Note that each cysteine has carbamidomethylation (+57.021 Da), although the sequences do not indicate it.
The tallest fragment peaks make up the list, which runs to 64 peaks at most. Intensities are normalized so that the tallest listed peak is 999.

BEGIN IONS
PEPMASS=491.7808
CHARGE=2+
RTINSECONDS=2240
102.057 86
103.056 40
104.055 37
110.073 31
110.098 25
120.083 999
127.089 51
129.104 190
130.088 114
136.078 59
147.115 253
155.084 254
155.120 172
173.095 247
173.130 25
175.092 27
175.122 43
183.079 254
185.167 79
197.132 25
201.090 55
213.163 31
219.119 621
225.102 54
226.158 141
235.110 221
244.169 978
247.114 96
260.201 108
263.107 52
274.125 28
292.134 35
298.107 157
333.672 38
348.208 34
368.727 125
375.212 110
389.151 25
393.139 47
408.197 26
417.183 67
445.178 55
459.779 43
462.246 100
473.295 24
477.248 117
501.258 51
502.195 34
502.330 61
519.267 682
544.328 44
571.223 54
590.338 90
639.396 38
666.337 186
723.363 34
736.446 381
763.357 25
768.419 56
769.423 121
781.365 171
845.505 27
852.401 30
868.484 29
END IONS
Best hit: M[Oxidation]VPHIEIK - secure, 99%
PTMs: oxidation on M1; Formula: C44H75N11O12S; Calculated mass: 981.5317 Da; Explained intensity: 27%; Backbone bonds with an ion: 5 of 7; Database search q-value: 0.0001; Source protein: Uncharacterized protein (CNY62_02905, A0A291BW23); Protein positions: 997-1004; Taxon: Brochothrix thermosphacta; Neutral mass: 981.547 Da; Residues the ladder does not order: M1-V2, I5-E6
Assigned peaks:
102.057	imm E
104.055	imm M
110.073	imm H
129.104	y1-H2O
130.088	y1-NH3
147.115	y1
219.119	a2
247.114	b2
260.201	y2
348.208	int(PHI)
368.727	y6++
459.779	prec-CH4SO++
502.330	y4
590.338	int(PHIEI)
639.396	y5
723.363	b6
736.446	y6

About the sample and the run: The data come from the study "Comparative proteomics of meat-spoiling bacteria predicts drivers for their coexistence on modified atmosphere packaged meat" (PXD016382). The sample: material: bacterial cells; medium: meat simulation medium; time: exponential growth phase. Proteins were cut into peptides with trypsin. Instrument: Q Exactive HF-X (fragmentation by HCD).